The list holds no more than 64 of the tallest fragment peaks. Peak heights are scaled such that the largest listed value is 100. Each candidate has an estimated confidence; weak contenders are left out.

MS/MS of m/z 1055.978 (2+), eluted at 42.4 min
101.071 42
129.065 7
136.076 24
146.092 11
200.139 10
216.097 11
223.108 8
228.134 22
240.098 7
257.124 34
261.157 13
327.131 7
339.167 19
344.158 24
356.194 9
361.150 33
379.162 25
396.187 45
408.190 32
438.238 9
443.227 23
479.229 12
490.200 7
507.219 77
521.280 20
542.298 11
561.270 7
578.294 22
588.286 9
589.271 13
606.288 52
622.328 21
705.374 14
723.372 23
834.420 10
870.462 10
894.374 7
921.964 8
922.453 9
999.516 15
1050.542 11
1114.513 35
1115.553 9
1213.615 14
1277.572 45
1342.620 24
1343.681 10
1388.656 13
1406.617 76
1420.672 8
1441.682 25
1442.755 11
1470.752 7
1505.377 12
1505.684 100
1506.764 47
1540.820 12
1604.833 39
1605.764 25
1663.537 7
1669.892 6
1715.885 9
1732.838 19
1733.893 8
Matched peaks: 261.157 = y2 | 408.190 = y3 | 521.280 = y4 | 622.328 = y5 | 723.372 = y6 | 1114.513 = y9 | 1277.572 = y10 | 1406.617 = y11 | 1505.684 = y12 | 379.162 = b3 | 507.219 = b4 | 606.288 = b5 | 1342.620 = y11-CH4SO | 1441.682 = y12-CH4SO | 361.150 = b3-H2O | 490.200 = b4-NH3 | 588.286 = b5-H2O | 223.108 = a2 | 479.229 = a4 | 578.294 = a5 | 200.139 = int QV-CO | 216.097 = int SQ | 228.134 = int QV | 257.124 = int QQ | 344.158 = int SQQ | 356.194 = int QQV | 443.227 = int SQQV | 101.071 = Imm-Q | 136.076 = Imm-Y
Putative peptide: YSQQVVEYDEFTTLM[Oxidation]NK, strong, 90%
PTMs: oxidation on M15
Molecular formula: C93H139N21O33S
Theoretical neutral mass: 2109.9565 Da
Intensity explained: 64%
Cleavages seen: 11 of 16
Protein match: Nesprin-2 (SYNE2, Q8WXH0)
Species: Homo sapiens
Precursor neutral mass: 2109.941 Da

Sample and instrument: The analysed material came from Homo sapiens. Protein digestion was performed with trypsin. Dissociation method: HCD.